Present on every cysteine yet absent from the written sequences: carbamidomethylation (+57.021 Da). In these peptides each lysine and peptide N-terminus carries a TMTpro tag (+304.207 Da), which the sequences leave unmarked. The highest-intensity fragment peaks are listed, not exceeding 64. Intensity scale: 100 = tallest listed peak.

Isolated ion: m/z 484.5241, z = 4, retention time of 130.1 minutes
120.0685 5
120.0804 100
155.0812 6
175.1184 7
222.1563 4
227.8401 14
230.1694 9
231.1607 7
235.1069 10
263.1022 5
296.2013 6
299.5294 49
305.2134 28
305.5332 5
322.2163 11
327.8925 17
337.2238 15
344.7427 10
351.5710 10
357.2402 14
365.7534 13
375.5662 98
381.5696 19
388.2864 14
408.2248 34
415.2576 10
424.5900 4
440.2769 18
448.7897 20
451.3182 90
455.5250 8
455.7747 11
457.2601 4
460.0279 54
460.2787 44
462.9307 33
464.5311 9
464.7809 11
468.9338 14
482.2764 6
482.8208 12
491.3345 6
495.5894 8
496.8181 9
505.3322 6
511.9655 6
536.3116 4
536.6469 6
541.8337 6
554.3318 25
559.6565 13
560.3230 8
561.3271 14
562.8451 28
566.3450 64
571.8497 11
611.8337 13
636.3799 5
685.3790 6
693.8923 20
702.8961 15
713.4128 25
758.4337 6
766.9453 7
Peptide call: RLRPS(ph)LDFDK [near certain]
PTMs: phosphorylation on S5
Chemical formula: C71[13C]14H142N19[15N]4O25P
Precursor error: +1.9 ppm
Explained intensity: 50%
Bonds covered: 5 of 9
Protein: Protein FAM53C (FAM53C, Q9NYF3)
Protein's organism: Homo sapiens
What each peak is:
* 120.0804 = imm. F
* 231.1607 = b1 2+
* 235.1069 = internal DF-CO
* 263.1022 = internal DF
* 305.2134 = tag ion
* 357.2402 = b3-NH3 2+
* 365.7534 = b3 2+
* 408.2248 = b7 3+
* 448.7897 = b5-H3PO4 2+
* 451.3182 = y1
* 460.0279 = parent-H3PO4 4+
* 460.2787 = parent-H3PO4 4+ 13C
* 495.5894 = b9 3+
* 505.3322 = b6-H3PO4 2+
* 562.8451 = b7-H3PO4 2+
* 566.3450 = y2
* 611.8337 = b7 2+
* 636.3799 = b8-H3PO4 2+
* 693.8923 = b9-H3PO4 2+
* 713.4128 = y3

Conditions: In terms of species, the sample is from Homo sapiens. Conditions of this sample: method: TMTpro 18-plex, Orbitrap HCD MS2. Digestion was done with trypsin. Which fragmentation method? HCD.